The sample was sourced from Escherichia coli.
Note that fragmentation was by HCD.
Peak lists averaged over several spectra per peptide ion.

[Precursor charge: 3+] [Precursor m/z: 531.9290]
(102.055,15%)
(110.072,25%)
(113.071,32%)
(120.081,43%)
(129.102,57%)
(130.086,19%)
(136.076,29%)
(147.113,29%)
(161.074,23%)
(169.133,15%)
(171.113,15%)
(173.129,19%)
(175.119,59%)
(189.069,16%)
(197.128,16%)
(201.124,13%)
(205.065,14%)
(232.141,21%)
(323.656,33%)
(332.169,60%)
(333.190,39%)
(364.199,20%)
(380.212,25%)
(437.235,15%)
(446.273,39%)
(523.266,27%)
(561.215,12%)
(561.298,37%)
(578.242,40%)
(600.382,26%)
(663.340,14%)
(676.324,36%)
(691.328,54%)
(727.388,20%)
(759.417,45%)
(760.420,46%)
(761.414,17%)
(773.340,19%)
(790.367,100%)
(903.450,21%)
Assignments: y1 (175.119); y2 (232.141); y3 (333.190); y4 (446.273); y5 (561.298); y6 (676.324); y7 (790.367); y8 (903.450); b5 (578.242); b6 (691.328); y7-NH3 (773.340); b5-NH3 (561.215); a6 (663.340)
Matches:
* KM(ox)GMNIINDDITGR: 0.60
* KMGM(ox)NIINDDITGR: 0.40
Same sequence; the site is what is uncertain.
From protein: Protein/nucleic acid deglycase 1 (hchA, P31658); Residues: 237-250; Protein's organism: Escherichia coli